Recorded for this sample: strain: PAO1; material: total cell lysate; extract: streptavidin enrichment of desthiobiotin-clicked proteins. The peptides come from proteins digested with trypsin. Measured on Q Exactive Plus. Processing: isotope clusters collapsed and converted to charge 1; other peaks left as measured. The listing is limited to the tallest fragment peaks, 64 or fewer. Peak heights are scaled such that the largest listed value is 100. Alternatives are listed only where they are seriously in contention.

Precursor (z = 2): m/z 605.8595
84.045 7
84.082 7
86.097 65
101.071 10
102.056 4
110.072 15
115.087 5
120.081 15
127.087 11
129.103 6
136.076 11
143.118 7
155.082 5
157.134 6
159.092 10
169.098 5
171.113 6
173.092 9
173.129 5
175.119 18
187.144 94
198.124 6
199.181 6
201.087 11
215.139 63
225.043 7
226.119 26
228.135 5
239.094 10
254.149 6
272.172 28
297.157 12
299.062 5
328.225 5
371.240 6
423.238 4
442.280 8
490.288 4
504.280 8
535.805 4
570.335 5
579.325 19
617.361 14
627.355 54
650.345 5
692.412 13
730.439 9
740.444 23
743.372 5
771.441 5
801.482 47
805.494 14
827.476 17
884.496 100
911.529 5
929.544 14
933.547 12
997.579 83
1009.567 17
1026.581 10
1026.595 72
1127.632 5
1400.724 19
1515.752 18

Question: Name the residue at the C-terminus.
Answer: The residue is arginine (R).

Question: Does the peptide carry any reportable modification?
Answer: The answer is no.

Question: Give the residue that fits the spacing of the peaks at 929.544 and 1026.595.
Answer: Measured gap 97.051 versus residue mass 97.053: a match to proline (P).

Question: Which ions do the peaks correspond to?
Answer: 175.119 y1 +R, 504.280 y4 +ETV, 617.361 y5 +L, 730.439 y6 +L, 801.482 y7 +A, 929.544 y8 +Q, 1026.595 y9 +P, 911.529 y8-H2O, 1009.567 y9-NH3, 157.134 a2, 297.157 int APQ, 84.045 Imm-E-H2O, 86.097 Imm-L/I, 101.071 Imm-Q, 102.056 Imm-E

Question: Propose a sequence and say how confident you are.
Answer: LAPQALLETVR [almost certain]

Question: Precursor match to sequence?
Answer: Calc. m/z 605.8613, error -3.0 ppm.

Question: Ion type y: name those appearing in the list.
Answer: y1, y4, y5, y6, y7, y8 and y9.